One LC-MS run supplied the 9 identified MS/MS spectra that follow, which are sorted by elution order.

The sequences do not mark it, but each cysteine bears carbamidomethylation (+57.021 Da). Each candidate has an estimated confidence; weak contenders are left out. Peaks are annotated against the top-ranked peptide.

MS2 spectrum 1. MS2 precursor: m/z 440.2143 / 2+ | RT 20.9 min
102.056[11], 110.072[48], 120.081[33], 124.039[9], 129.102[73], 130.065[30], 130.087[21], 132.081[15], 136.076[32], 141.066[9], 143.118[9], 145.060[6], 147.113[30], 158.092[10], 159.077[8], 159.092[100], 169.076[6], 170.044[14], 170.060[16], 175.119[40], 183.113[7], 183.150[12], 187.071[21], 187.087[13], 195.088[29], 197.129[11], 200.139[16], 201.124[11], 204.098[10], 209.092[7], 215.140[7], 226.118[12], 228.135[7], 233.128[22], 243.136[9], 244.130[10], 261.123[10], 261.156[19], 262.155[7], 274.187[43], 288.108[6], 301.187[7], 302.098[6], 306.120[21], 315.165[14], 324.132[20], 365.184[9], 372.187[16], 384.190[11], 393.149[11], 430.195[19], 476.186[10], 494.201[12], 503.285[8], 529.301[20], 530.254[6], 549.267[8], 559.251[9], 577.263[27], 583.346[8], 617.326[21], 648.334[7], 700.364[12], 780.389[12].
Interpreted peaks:
y2	204.098
b3	315.165
b4	430.195
b5	577.263
y2-NH3	187.071
b5-H2O	559.251
a5	549.267
imm(E)	102.056
imm(F)	120.081
Sequence: KGEDFVNA
Confidence: fairly high
Calculated monoisotopic mass: 878.4134 Da
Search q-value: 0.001
Observed mass: 878.414 Da
Order not fixed by the main ion series: K1-E3, N7-A8

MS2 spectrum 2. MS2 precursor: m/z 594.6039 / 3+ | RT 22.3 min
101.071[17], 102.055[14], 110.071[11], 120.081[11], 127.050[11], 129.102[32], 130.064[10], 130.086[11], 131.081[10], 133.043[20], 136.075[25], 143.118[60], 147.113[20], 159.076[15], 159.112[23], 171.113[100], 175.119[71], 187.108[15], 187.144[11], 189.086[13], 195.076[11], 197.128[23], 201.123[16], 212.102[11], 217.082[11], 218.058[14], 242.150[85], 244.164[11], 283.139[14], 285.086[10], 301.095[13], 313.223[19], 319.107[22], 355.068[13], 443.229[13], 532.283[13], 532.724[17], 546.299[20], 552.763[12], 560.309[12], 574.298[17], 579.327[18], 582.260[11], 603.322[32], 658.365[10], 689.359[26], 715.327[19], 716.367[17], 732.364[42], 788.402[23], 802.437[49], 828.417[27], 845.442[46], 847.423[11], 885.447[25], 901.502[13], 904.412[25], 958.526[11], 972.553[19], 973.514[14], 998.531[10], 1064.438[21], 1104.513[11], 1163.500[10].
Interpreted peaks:
y1	175.119
y4	546.299
y6	732.364
y8	904.412
y9	1064.438
y9++	532.724
y10	1163.500
y10++	582.260
b2	218.058
b3	319.107
b3-H2O	301.095
a1	133.043
imm(Q)	101.071
Sequence: CGTLSVVCGDADQKDR isolated at M+1
Confidence: fairly high
Calculated monoisotopic mass: 1779.7880 Da
Observed mass: 1780.790 Da (M+1 peak)
Order not fixed by the main ion series: C1-G2, L4-V6, G9-D10, A11-D12, Q13-D15

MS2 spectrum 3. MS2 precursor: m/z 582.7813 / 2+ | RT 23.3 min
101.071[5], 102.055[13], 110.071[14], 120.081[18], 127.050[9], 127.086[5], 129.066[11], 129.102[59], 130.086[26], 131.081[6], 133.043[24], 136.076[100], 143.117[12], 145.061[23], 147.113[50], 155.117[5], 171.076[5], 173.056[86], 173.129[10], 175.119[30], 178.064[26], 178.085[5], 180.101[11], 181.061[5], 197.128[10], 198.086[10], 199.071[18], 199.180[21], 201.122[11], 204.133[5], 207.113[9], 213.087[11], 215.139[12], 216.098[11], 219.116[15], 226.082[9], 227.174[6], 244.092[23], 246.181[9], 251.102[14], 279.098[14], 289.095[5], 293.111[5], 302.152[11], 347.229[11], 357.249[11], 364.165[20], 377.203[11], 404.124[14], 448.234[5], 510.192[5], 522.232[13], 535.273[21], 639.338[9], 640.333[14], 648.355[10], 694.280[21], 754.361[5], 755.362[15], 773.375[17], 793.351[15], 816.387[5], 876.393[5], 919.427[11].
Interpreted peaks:
y1	147.113
y3	377.203
y4	448.234
y5	535.273
y6	648.355
b2	289.095
b3	404.124
y1-H2O	129.102
y1-NH3	130.086
a1	133.043
imm(Q)	101.071
imm(E)	102.055
Sequence: CQDLISATEK
Confidence: high
Calculated monoisotopic mass: 1163.5492 Da
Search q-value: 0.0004
Observed mass: 1163.548 Da
Order not fixed by the main ion series: C1-Q2, T8-E9

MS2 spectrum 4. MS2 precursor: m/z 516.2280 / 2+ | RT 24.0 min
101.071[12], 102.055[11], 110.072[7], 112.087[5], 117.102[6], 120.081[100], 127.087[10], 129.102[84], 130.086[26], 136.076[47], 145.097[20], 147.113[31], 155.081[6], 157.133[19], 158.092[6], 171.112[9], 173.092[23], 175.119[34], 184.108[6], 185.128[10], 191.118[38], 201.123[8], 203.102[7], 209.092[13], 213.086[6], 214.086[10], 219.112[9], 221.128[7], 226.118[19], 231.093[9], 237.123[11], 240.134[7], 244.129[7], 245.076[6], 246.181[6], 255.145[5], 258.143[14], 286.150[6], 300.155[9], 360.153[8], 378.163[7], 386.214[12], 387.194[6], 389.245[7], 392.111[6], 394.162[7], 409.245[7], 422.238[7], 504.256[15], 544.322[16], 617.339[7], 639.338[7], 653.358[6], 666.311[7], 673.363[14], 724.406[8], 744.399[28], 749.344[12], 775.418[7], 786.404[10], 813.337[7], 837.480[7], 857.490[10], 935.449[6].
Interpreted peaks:
y1	147.113
y3	422.238
y5	666.311
y6	813.337
b2	219.112
y1-H2O	129.102
y1-NH3	130.086
y2-NH3	258.143
y6-CH4SO	749.344
a2	191.118
int(M[Oxidation]ED)	392.111
imm(Q)	101.071
imm(E)	102.055
imm(F)	120.081
Sequence: AFM[Oxidation]EDFQK
Confidence: high
Calculated monoisotopic mass: 1030.4430 Da
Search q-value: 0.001
Observed mass: 1030.441 Da
Order not fixed by the main ion series: A1-F2, E4-D5, F6-Q7

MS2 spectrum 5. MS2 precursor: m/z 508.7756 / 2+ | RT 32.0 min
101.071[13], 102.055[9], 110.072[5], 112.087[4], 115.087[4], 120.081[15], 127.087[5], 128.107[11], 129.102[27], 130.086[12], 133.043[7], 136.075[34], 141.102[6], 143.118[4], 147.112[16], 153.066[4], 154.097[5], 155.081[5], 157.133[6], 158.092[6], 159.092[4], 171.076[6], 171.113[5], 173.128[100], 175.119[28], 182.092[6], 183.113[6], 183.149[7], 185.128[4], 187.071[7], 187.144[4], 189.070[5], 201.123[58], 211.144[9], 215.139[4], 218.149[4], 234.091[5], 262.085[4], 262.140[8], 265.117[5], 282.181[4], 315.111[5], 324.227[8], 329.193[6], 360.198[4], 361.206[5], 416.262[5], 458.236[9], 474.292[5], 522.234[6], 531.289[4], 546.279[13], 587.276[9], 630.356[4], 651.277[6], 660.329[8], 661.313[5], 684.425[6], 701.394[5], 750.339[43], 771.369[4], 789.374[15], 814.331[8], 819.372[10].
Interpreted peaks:
y1	147.112
y2	262.140
y3	361.206
y4	474.292
y6	684.425
b2	262.085
y1-H2O	129.102
y1-NH3	130.086
b3-H2O	315.111
a1	133.043
a2	234.091
Sequence: CTAPLLVDK
Confidence: fairly high
Calculated monoisotopic mass: 1015.5372 Da
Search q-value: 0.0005
Observed mass: 1015.537 Da
Order not fixed by the main ion series: C1-T2, P4-L5
Probably co-isolated: QAIAVDLQR (2+), giving y1 175.119, y3 416.262, y4 531.289, y5 630.356, y6 701.394

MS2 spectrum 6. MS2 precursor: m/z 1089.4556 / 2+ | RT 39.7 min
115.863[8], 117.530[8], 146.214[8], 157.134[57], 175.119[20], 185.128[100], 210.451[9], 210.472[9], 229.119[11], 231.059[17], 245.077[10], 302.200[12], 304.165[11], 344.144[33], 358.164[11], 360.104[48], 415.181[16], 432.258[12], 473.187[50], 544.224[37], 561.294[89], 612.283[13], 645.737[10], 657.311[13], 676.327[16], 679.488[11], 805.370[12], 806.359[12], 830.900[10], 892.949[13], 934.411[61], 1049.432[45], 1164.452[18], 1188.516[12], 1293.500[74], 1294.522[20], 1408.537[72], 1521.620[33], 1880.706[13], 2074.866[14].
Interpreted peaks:
y1	175.119
y2	304.165
y3	432.258
y4	561.294
y5	676.327
y6	805.370
y7	934.411
y8	1049.432
y9	1164.452
y10	1293.500
y11	1408.537
y12	1521.620
y15	1880.706
b2	185.128
b6	657.311
a2	157.134
int(ID)	229.119
int(DD)	231.059
int(DE)	245.077
int(IDD)	344.144
int(DEL)	358.164
int(DDE)	360.104
int(AIDD)	415.181
int(IDDE)	473.187
Sequence: LAIDDELDEDDEEDEKER
Confidence: fairly high
Calculated monoisotopic mass: 2176.9132 Da
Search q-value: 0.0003
Observed mass: 2176.897 Da
Order not fixed by the main ion series: L1-A2, D4-E6

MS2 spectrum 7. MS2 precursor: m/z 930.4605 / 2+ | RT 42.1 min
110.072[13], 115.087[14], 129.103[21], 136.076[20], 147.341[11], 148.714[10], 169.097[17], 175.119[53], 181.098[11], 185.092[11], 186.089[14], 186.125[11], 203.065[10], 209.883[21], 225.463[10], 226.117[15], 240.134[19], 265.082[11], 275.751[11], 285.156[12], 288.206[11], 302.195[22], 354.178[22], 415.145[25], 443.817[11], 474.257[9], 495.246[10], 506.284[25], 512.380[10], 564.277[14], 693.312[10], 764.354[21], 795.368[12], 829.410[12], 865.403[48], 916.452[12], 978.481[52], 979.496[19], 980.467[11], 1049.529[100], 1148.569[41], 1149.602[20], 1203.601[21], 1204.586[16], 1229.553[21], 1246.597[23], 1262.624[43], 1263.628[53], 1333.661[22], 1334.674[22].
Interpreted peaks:
y1	175.119
y6	564.277
y7	693.312
y8	764.354
y9	865.403
y10	978.481
y11	1049.529
y12	1148.569
y13	1262.624
y14	1333.661
b2	203.065
b13-H2O	1149.602
int(PA)	169.097
int(GPA)	226.117
int(PAA)	240.134
int(ANV)	285.156
int(PAAN)	354.178
y13 iso1	1263.628
y14 iso1	1334.674
Sequence: SDVGPAANVALTAESTGGSR
Confidence: high
Calculated monoisotopic mass: 1858.9021 Da
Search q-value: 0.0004
Observed mass: 1858.906 Da
Order not fixed by the main ion series: S1-D2, V3-A6, S15-S19

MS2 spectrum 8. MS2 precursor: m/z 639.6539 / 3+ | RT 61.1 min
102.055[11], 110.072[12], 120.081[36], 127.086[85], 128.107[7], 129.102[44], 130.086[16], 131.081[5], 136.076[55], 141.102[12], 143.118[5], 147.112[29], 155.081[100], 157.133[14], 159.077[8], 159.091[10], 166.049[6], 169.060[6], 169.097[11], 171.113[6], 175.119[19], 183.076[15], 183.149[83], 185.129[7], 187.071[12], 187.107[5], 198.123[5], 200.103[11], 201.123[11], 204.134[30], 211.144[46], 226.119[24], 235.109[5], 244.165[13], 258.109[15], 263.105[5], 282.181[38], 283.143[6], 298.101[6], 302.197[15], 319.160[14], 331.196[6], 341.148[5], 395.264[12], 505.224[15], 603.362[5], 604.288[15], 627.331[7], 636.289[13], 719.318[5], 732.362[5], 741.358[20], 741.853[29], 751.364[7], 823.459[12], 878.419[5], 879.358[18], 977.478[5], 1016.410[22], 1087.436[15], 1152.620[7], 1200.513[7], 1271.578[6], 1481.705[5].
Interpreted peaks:
y1	147.112
y2	204.134
y3	319.160
y5	505.224
y6	604.288
y7	719.318
y8	879.358
y9	1016.410
y10	1087.436
y11	1200.513
y12	1271.578
y12++	636.289
y14	1481.705
y14++	741.358
b2	155.081
b3	226.119
y1-H2O	129.102
y1-NH3	130.086
y2-NH3	187.107
a2	127.086
a3	198.123
int(PA-CO)	141.102
int(LA-CO)	157.133
int(GE-CO)	159.077
int(GE-H2O)	169.060
int(PA)	169.097
int(PL-CO)	183.149
int(LA)	185.129
int(GE)	187.071
int(PL)	211.144
int(APL)	282.181
int(LPLA)	395.264
int(PLALAH)	603.362
imm(E)	102.055
imm(H)	110.072
y14++ iso1	741.853
Sequence: GPAPLPLALAHCDVGEDGK
Confidence: high
Calculated monoisotopic mass: 1915.9462 Da
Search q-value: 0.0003
Observed mass: 1915.940 Da
Order not fixed by the main ion series: G1-P2, P4-L5, P6-L7, G15-E16

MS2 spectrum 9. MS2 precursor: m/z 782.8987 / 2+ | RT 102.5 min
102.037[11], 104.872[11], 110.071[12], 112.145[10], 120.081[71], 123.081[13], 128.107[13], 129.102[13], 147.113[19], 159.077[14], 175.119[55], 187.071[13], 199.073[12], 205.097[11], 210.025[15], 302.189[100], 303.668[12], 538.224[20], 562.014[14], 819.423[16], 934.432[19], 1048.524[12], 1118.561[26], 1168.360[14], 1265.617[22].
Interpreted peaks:
y1	175.119
y7	819.423
y8	934.432
y10	1118.561
y11	1265.617
b2	187.071
a2	159.077
imm(F)	120.081
Sequence: DAIFALDELTSVDR
Confidence: fairly high
Calculated monoisotopic mass: 1563.7781 Da
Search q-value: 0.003
Observed mass: 1563.783 Da
Order not fixed by the main ion series: D1-A2, A5-L6, E8-D13

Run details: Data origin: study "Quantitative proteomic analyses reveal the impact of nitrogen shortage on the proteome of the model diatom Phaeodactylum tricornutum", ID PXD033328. In terms of species, the sample is from Phaeodactylum tricornutum. The sample: strain: Pt1 CCMP2561; material: cells; time: 7 days. For digestion, trypsin was used. Acquired on Q Exactive HF with HCD.